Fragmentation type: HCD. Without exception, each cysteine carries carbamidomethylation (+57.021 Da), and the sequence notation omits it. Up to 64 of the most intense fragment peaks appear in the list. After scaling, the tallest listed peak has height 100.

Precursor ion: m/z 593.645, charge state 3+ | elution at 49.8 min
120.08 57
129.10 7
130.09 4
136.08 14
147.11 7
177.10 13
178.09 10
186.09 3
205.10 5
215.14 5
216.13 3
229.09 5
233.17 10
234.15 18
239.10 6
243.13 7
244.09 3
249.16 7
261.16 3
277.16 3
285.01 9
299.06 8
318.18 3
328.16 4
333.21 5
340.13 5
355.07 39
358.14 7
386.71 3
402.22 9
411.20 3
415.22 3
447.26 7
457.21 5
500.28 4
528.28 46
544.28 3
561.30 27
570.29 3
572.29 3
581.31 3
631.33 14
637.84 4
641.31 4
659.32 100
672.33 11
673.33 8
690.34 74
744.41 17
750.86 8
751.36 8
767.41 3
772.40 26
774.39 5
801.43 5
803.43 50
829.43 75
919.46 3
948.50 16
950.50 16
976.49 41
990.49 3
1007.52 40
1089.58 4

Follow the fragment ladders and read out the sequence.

The 3+ precursor ion, m/z 593.645, has neutral mass 1777.913 Da.

y series from the C-terminal end, starting value H2O + H+ (19.018):
y1 147.11: +128.09 = K
y2 234.15: +87.04 = S
y3 333.21: +99.06 = V
y4 447.26: +114.05 = N
y5 561.30: +114.04 = N
y6 690.34: +129.04 = E
y7 803.43: +113.09 = L/I
y8 950.50: +147.07 = F
y9 1007.52: +57.02 = G
From the last y ion up to MH+: 771.40 = a gap of unknown composition

b series, N-terminal residue first, counted from a proton (1.007):
b? 528.28: +527.27 = a gap of unknown composition
b? 659.32: +131.04 = M
b? 772.40: +113.08 = L/I
b? 829.43: +57.03 = G
b? 976.49: +147.06 = F
b? 1089.58: +113.09 = L/I

What the steps support is <527.27>MLGFLENNVSK; they leave the rest open. L = Leu or Ile.

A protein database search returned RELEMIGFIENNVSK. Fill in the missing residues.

The gap of 527.27 is RELE, calculated 527.270.
The peptide's calculated mass is 1777.903 Da.

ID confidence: 99%
Fragment annotation:
147.11	y1
234.15	y2
333.21	y3
447.26	y4
561.30	y5
690.34	y6
803.43	y7
402.22	y7++
950.50	y8
1007.52	y9
528.28	b4
659.32	b5
772.40	b6
386.71	b6++
829.43	b7
415.22	b7++
976.49	b8
1089.58	b9
129.10	y1-H2O
130.09	y1-NH3
216.13	y2-H2O
672.33	y6-H2O
990.49	y9-NH3
641.31	b5-H2O
500.28	a4
631.33	a5
744.41	a6
801.43	a7
948.50	a8
177.10	internal GF-CO
205.10	internal GF
215.14	internal EL-CO
229.09	internal NN
233.17	internal FI-CO
243.13	internal EL
244.09	internal EN
261.16	internal FI
318.18	internal IGF
328.16	internal NNV
340.13	internal ENN-H2O
358.14	internal ENN
457.21	internal ENNV
120.08	immonium F